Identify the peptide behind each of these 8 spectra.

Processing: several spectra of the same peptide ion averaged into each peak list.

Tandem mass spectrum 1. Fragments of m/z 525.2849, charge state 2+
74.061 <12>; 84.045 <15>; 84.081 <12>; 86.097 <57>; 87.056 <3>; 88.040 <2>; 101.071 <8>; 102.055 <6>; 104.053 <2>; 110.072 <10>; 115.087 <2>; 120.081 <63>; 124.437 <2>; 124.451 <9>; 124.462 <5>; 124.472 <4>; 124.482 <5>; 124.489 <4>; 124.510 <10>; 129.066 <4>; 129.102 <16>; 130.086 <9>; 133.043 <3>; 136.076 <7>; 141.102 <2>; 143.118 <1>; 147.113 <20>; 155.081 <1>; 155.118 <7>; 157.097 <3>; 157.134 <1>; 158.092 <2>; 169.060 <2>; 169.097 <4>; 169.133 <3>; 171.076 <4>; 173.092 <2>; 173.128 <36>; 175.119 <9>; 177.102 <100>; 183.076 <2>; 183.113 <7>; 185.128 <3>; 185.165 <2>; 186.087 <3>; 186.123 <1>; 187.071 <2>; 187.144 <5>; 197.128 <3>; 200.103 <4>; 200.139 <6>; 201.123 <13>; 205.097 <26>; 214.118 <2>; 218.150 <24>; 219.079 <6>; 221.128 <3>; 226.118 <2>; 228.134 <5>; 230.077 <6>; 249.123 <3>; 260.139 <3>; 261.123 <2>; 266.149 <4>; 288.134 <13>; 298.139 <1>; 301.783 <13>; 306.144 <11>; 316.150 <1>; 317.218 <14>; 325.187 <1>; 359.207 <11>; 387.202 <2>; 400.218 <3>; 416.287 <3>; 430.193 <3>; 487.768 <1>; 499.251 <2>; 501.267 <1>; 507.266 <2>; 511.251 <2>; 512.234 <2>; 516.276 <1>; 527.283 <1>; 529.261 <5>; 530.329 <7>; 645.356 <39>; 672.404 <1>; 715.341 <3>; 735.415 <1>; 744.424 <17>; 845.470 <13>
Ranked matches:
1. GFTVDNVVAK | 99%
Fragment assignments: 177.102 a2, 120.081 imm. F, 645.356 y6, 205.097 b2, 218.150 y2, 147.113 y1, 744.424 y7, 129.102 y1-H2O, 317.218 y3, 288.134 b3-H2O, 845.470 y8, 201.123 y2-NH3, 74.061 imm. T, 84.081 imm. K-NH3, 306.144 b3, 130.086 y1-NH3, 530.329 y5, 230.077 int(DN), 200.139 y2-H2O, 87.056 imm. N, 430.193 int(TVDN), 221.128 int(FT-CO), 715.341 b7-H2O, 249.123 int(FT), 416.287 y4, 214.118 int(NV), 387.202 b4-H2O, 88.040 imm. D, 298.139 int(TVD-H2O), 186.123 int(NV-CO), 487.768 y9-H2O^2, 316.150 int(TVD), 516.276 p-H2O^2

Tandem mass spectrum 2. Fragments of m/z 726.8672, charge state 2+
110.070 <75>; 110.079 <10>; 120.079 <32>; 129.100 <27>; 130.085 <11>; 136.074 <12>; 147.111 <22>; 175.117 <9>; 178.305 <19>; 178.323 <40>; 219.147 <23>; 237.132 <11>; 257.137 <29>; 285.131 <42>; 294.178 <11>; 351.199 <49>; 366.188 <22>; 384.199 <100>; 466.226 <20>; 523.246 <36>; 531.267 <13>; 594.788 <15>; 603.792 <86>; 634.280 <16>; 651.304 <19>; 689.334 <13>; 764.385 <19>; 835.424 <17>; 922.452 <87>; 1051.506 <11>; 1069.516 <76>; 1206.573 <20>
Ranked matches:
1. FVHFSAIQGN(deam)GFK | 99%
Fragment assignments: 384.199 b3, 922.452 y9, 603.792 y11^2, 1069.516 y10, 110.070 imm. H, 351.199 y3, 285.131 int(HF), 523.246 y5, 120.079 imm. F, 257.137 int(HF-CO), 129.100 y1-H2O, 219.147 a2, 147.111 y1, 366.188 b3-H2O, 1206.573 y11, 466.226 y4, 764.385 y7, 651.304 y6, 835.424 y8, 634.280 y6-NH3, 594.788 y11-H2O^2, 531.267 b4, 689.334 b6, 294.178 y2, 1051.506 y10-H2O, 237.132 int(VH), 130.085 y1-NH3

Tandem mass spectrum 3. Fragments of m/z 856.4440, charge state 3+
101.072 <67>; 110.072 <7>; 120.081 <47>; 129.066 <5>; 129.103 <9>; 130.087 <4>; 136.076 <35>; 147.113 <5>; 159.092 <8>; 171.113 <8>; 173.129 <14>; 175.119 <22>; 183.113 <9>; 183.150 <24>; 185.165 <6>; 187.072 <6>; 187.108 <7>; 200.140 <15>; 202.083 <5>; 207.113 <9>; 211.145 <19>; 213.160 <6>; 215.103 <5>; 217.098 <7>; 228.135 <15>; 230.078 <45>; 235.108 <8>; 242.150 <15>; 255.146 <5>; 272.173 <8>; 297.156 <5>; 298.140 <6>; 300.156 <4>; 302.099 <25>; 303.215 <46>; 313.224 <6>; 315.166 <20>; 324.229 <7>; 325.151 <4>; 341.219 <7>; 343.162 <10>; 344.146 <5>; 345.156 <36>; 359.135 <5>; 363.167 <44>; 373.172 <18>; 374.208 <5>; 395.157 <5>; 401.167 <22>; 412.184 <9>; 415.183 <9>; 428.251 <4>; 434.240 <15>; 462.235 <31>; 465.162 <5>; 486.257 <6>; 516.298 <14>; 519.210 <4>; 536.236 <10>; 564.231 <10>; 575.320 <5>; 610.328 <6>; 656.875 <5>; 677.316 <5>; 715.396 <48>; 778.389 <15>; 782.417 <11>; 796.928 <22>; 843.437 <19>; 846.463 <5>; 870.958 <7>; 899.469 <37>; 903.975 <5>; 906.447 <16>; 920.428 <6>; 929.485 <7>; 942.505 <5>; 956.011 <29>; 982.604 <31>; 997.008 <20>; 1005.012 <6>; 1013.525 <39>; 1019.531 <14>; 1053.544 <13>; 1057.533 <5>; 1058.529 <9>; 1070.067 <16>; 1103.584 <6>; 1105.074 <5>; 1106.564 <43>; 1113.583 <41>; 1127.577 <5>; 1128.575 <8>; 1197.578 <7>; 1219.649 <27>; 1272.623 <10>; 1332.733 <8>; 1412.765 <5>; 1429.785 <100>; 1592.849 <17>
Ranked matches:
1. FSQVIGEDVYPILSLQSC(cam)LDKR | 99%
Fragment assignments: 1429.785 y12, 101.072 imm. Q, 715.396 y12^2, 120.081 imm. F, 303.215 y2, 363.167 b3, 1106.564 y9, 345.156 b3-H2O, 136.076 imm. Y, 462.235 b4, 1219.649 y10, 302.099 int(GED), 183.150 int(PI-CO), 401.167 int(GEDV), 796.928 y13^2, 175.119 y1, 315.166 int(SQV), 997.008 y17^2, 211.145 int(PI), 1592.849 y13, 906.447 y7, 434.240 a4, 778.389 y6, 200.140 int(QV-CO), 228.135 int(QV), 242.150 int(LQ), 1019.531 y8, 1053.544 y18^2, 415.183 int(IGED), 207.113 a2, 235.108 b2, 1332.733 y11, 171.113 int(IG), 341.219 int(QVI), 217.098 b2-H2O, 187.108 int(DV-CO), 324.229 int(PIL), 187.072 int(GE), 610.328 y10^2, 185.165 int(VI-CO), 213.160 int(VI), 903.975 y15^2, 215.103 int(DV), 846.463 y14^2, 344.146 int(EDV), 575.320 b5, 1412.765 y12-NH3, 374.208 int(YPI), 297.156 int(SQV-H2O), 428.251 int(SQVI), 300.156 int(IGE)

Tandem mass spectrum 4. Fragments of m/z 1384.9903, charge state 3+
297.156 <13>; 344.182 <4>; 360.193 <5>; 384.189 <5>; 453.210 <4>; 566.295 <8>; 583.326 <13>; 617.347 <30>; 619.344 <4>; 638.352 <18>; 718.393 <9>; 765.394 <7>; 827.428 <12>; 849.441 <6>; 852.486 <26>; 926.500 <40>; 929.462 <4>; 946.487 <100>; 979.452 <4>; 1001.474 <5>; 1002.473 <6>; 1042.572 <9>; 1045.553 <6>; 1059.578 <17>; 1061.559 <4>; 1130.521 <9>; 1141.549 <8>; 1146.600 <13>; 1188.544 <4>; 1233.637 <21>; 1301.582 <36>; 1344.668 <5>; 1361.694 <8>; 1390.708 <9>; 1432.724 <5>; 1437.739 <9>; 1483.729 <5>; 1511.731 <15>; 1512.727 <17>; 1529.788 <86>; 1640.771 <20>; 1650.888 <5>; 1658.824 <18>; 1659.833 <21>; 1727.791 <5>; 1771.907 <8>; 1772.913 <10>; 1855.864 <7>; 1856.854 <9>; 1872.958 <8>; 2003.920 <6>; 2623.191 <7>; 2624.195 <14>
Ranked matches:
1. GDALEMLDREGNPIESQFN(deam)YTLEPAQSSLPMTPMTLR | 98%
Fragment assignments: 946.487 y8, 1529.788 y14, 1301.582 b12, 617.347 y5, 1233.637 y11, 1659.833 y15 iso1, 1640.771 b15, 1658.824 y15, 1059.578 y9, 1512.727 b14 iso1, 1511.731 b14, 2624.195 b23, 1146.600 y10, 297.156 int(PAQ), 1772.913 y16 iso1, 718.393 y6, 1856.854 b17 iso1, 1130.521 b10, 1771.907 y16, 1872.958 y17, 1361.694 y12, 1855.864 b17, 765.394 y14^2, 849.441 y7, 1002.473 b9 iso1, 1344.668 y12-NH3, 1001.474 b9, 1432.724 y13, 1483.729 y26^2, 384.189 int(PAQS), 1727.791 b16, 929.462 y8-NH3, 344.182 int(TLE)

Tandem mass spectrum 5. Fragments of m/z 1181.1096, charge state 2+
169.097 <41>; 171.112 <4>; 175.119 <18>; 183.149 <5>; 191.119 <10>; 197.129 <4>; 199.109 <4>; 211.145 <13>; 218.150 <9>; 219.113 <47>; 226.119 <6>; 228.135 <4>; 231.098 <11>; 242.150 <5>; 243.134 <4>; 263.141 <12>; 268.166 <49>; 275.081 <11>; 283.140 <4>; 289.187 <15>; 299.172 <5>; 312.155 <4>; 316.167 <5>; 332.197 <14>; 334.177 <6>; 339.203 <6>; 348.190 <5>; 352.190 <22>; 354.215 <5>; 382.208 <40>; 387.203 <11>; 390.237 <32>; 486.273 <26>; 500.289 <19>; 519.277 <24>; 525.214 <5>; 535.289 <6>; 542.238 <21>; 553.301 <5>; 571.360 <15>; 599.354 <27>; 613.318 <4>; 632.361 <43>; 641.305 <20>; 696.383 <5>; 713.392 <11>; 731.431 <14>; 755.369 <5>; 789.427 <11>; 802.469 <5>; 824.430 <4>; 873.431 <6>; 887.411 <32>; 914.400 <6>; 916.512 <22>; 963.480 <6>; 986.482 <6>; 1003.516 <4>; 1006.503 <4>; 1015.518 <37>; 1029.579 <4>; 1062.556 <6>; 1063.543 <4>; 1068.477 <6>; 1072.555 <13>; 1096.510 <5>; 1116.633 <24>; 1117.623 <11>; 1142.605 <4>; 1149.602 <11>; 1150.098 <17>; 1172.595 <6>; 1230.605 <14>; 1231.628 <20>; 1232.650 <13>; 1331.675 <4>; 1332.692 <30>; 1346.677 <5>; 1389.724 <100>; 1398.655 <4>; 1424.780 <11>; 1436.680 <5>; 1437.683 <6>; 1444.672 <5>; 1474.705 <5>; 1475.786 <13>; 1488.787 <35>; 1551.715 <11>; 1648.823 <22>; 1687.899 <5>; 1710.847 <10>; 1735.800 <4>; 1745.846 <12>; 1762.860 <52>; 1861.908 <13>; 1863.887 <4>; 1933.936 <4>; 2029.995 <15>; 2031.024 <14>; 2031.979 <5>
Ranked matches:
1. FALPAVNC(cam)VGTDSINAVLETAAK | 99%
Fragment assignments: 1389.724 y14, 1762.860 y17, 268.166 int(PAV), 219.113 b2, 632.361 y6, 169.097 int(PA), 382.208 int(PAVN), 1015.518 y20^2, 1488.787 y15, 390.237 y4, 1332.692 y13, 599.354 b6, 519.277 y5, 1116.633 y11, 916.512 y9, 1648.823 y16, 542.238 int(PAVNC(cam)), 641.305 int(PAVNC(cam)V), 500.289 b5, 571.360 a6, 289.187 y3, 2029.995 y20, 2031.024 y20 iso1, 731.431 y7, 332.197 b3, 1861.908 y18, 211.145 int(LP), 1745.846 y17-NH3, 1117.623 y11 iso1, 713.392 b7, 275.081 int(NC(cam)), 231.098 int(ET), 191.119 a2, 218.150 y2, 873.431 b8, 1172.595 p-NH3^2, 802.469 y8, 299.172 int(INA), 183.149 int(LP-CO), 696.383 b7-NH3, 1063.543 y21-NH3^2, 1006.503 y20-H2O^2, 171.112 int(AV), 228.135 int(IN), 243.134 int(LE), 1029.579 y10

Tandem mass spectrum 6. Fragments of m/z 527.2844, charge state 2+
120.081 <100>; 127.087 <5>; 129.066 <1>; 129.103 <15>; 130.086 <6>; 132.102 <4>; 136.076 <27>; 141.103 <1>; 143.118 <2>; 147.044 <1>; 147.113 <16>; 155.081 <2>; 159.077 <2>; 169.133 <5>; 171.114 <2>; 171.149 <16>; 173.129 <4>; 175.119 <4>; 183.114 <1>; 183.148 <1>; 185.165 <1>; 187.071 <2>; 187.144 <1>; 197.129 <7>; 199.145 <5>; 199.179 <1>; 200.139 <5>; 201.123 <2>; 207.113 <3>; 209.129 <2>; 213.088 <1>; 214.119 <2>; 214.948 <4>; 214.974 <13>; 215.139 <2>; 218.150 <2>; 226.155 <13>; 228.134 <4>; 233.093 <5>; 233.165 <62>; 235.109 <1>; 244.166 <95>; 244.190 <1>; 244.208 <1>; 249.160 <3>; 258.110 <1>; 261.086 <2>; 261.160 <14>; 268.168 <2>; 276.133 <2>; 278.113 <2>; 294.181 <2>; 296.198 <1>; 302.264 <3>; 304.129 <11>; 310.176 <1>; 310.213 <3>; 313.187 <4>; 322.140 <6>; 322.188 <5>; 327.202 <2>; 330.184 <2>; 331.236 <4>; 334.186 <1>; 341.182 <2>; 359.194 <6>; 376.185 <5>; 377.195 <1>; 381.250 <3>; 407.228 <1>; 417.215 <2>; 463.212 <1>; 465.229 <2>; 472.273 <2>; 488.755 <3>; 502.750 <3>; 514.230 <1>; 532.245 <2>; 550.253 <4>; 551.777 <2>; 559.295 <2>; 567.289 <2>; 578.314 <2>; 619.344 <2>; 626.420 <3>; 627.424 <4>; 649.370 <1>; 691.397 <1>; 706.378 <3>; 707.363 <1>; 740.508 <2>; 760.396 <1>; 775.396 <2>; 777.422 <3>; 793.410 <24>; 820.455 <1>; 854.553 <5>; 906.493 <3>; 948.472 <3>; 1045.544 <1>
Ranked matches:
1. FLSSFIDPK | 99%
Fragment assignments: 120.081 imm. F, 244.166 y2, 233.165 a2, 793.410 y7, 147.113 y1, 129.103 y1-H2O, 261.160 b2, 226.155 y2-H2O, 304.129 int(SSF-H2O), 322.140 int(SSF), 359.194 y3, 130.086 y1-NH3, 376.185 int(FID), 173.129 int(LS-CO), 706.378 y6, 207.113 int(SF-CO), 906.493 y8, 201.123 int(LS), 619.344 y5, 330.184 b3-H2O, 775.396 y7-H2O, 472.273 y4, 417.215 b4-H2O, 341.182 y3-H2O, 235.109 int(SF), 183.114 int(LS-H2O), 310.176 y5^2, 213.088 int(DP), 377.195 int(FID) iso1, 463.212 int(SFID)

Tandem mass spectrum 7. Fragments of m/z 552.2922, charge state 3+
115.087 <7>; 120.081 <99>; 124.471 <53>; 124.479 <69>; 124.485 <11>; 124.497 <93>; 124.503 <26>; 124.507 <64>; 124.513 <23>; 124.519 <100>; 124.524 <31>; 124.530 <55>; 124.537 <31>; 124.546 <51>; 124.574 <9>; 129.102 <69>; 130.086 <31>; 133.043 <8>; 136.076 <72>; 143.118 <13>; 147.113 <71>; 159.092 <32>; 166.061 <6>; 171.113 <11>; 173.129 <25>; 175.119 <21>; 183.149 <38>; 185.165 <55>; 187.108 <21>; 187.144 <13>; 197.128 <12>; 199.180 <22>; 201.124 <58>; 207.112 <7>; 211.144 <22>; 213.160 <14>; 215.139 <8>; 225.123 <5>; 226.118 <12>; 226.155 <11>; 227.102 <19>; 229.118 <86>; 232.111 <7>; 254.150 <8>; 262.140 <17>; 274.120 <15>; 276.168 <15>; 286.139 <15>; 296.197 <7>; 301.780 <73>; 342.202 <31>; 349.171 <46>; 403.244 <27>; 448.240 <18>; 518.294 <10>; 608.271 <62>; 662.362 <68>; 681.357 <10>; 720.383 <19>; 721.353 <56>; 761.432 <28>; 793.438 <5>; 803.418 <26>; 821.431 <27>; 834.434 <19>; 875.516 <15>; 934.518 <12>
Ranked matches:
1. FRVPYGTLLC(cam)VSDK | 99%
Fragment assignments: 120.081 imm. F, 136.076 imm. Y, 147.113 y1, 129.102 y1-H2O, 608.271 y5, 721.353 y6, 349.171 y3, 130.086 y1-NH3, 821.431 b7, 403.244 b3, 803.418 b7-H2O, 834.434 y7, 720.383 b6, 448.240 y4, 262.140 y2, 934.518 b8, 133.043 imm. C(cam), 793.438 a7

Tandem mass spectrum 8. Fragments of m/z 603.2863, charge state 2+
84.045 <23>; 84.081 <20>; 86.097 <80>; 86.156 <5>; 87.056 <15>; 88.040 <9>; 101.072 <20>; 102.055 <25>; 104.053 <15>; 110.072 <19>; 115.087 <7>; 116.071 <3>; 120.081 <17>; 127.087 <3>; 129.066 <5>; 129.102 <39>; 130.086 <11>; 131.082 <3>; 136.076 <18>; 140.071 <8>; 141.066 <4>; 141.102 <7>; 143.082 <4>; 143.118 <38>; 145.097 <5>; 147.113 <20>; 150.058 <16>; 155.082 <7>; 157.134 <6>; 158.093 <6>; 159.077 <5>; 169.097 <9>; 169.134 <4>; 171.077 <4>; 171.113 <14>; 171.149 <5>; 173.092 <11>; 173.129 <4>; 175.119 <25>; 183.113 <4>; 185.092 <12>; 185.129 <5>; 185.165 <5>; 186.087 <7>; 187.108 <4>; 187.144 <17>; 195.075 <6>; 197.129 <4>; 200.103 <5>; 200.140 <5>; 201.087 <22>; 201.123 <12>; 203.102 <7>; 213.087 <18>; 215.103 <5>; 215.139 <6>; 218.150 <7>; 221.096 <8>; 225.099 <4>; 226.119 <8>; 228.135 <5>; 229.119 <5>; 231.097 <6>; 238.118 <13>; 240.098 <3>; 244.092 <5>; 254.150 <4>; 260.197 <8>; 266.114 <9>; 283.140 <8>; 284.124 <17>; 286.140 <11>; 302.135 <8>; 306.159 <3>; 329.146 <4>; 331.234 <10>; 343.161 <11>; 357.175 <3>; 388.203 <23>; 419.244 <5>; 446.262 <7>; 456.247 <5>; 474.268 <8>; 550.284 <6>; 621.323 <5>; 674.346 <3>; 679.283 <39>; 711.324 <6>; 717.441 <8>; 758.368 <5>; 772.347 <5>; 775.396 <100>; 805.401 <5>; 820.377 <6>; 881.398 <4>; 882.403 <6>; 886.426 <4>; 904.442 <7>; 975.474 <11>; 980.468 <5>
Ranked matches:
1. ETAEPGAMLMR | 99%
Fragment assignments: 775.396 y7, 86.097 imm. L/I, 175.119 y1, 102.055 a1, 84.045 imm. E-H2O, 388.203 y7^2, 213.087 b2-H2O, 284.124 b3-H2O, 104.053 imm. M, 975.474 y9, 302.135 b3, 226.119 int(PGA), 904.442 y8, 203.102 a2, 231.097 b2, 158.093 y1-NH3, 550.284 y4, 882.403 b9-H2O, 621.323 y5, 758.368 y7-NH3, 419.244 y3, 886.426 y8-H2O, 306.159 y2

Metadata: Species sampled: Escherichia coli. The fragmentation method was HCD.